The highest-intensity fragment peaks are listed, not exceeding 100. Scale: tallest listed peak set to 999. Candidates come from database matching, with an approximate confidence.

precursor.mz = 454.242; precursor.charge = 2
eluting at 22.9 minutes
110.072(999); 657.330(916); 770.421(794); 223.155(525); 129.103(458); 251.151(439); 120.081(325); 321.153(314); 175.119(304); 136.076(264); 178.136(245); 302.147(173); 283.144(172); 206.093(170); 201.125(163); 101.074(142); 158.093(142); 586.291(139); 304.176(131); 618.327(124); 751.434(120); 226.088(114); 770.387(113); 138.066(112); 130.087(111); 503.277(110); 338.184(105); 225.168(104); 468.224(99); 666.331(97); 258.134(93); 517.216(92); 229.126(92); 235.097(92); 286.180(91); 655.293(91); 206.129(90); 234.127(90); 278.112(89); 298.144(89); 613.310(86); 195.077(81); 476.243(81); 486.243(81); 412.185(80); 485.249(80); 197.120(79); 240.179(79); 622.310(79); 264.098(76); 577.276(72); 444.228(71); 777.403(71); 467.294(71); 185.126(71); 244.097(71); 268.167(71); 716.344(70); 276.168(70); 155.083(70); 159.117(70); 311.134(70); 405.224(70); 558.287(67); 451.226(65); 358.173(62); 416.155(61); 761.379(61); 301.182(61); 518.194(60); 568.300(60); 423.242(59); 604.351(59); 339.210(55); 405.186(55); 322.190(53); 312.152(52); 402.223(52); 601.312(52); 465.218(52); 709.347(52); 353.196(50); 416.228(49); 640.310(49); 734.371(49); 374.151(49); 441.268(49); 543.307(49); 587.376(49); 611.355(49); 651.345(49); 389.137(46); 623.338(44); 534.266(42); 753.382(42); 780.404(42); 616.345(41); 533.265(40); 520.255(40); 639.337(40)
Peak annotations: 110.072 -> immonium H | 120.081 -> immonium F | 136.076 -> immonium Y | 158.093 -> y1-NH3 | 175.119 -> y1 | 223.155 -> a2 | 251.151 -> b2 | 304.176 -> b3-H2O | 321.153 -> y2-NH3 | 322.190 -> b3 | 338.184 -> y2 | 405.224 -> b4-H2O | 412.185 -> internal-TFY | 423.242 -> b4 | 468.224 -> y3-NH3 | 485.249 -> y3 | 586.291 -> y4 | 639.337 -> y5-H2O | 640.310 -> y5-NH3 | 657.330 -> y5 | 753.382 -> y6-NH3 | 770.421 -> y6
Ranked matches:
#1 HLATFYR [99%]
Elemental formula: C43H62N12O10 | Matched intensity: 48% | Backbone bonds with an ion: 6 of 6 | Protein match: Structural maintenance of chromosomes protein 1B (Smc1b, Q920F6) | Protein positions: 726-732 | Stretches of unproven order: none

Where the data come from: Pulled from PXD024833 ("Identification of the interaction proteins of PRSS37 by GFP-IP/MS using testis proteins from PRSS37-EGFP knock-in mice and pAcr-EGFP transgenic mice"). The sample is from Mus musculus. Conditions of this sample: material: testis; genotype: PRSS37-EGFP knock-in heterozygous; extract: anti-GFP immunoprecipitation. The proteins underwent trypsin digestion. Acquisition was done on TripleTOF 5600.